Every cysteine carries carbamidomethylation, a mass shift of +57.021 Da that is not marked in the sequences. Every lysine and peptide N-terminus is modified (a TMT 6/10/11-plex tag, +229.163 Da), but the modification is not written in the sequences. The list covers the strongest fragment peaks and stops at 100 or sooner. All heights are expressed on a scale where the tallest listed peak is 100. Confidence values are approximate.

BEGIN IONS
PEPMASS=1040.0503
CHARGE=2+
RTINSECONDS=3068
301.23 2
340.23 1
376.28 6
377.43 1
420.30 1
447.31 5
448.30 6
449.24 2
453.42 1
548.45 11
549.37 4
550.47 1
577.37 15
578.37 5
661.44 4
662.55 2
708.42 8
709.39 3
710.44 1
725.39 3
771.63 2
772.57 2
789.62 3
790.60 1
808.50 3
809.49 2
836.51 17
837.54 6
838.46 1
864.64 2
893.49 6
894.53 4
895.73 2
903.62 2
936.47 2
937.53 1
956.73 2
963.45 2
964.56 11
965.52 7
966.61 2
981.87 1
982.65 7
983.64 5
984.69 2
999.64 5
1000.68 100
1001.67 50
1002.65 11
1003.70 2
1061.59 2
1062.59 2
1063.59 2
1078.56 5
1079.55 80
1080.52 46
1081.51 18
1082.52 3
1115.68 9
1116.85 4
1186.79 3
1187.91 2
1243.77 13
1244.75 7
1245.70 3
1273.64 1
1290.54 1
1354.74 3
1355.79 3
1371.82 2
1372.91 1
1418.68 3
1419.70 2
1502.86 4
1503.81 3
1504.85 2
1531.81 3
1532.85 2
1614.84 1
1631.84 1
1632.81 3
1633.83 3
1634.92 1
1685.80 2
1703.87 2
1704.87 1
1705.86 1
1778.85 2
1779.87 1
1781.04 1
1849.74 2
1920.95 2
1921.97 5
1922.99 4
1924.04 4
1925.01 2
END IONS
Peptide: AFEMQGADPNQLTAK - secure, 99%
Chemical formula: C85[13C]8H149N21[15N]2O28S; Calculated mass: 2078.0872 Da; Share of listed intensity explained: 79%; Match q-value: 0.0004; Residues the ladder does not order: A1-F2
Fragment matches: 376.28 -> y1+ | 377.43 -> y1+ isotope | 447.31 -> y2+ | 448.30 -> b2+ | 449.24 -> b2+ isotope | 548.45 -> y3+ | 577.37 -> b3+ | 578.37 -> b3+ isotope | 661.44 -> y4+ | 662.55 -> y4+ isotope | 708.42 -> b4+ | 709.39 -> b4+ isotope | 789.62 -> y5+ | 790.60 -> y5+ isotope | 808.50 -> a5+ | 836.51 -> b5+ | 837.54 -> b5+ isotope | 893.49 -> b6+ | 894.53 -> b6+ isotope | 903.62 -> y6+ | 964.56 -> b7+ | 965.52 -> b7+ isotope | 982.65 -> y7-H2O+ | 1000.68 -> y7+ | 1001.67 -> y7+ isotope | 1061.59 -> b8-H2O+ | 1062.59 -> b8-NH3+ | 1063.59 -> b8-NH3+ isotope | 1079.55 -> b8+ | 1080.52 -> b8+ isotope | 1115.68 -> y8+ | 1116.85 -> y8+ isotope | 1186.79 -> y9+ | 1187.91 -> y9+ isotope | 1243.77 -> y10+ | 1244.75 -> y10+ isotope | 1354.74 -> y11-NH3+ | 1355.79 -> y11-NH3+ isotope | 1418.68 -> b11+ | 1419.70 -> b11+ isotope | 1502.86 -> y12+ | 1531.81 -> b12+ | 1532.85 -> b12+ isotope | 1632.81 -> b13+ | 1633.83 -> b13+ isotope | 1703.87 -> b14+ | 1704.87 -> b14+ isotope

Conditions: Organism(s): Pelagomonas calceolata. The study examines how the marine pelagophyte Pelagomonas calceolata acclimates to combined iron and light limitation. Cultures grown at high or low light and iron replete, deplete, or iron-resupplied were sampled at day and night for TMT-labelled proteomics, pooled into five TMT 10-plex sets with internal reference channels and fractionated by high-pH chromatography. Recorded for this sample: strain: CCMP1756; material: cells; medium: Aquil synthetic seawater; mixed conditions: iron replete, deplete and resupply at high and low light, day and night, plus pooled reference; fraction: 9. The digestion used trypsin. Setup: LTQ Orbitrap Velos, CID. Fragment masses are of low resolution, good to about 0.5 m/z.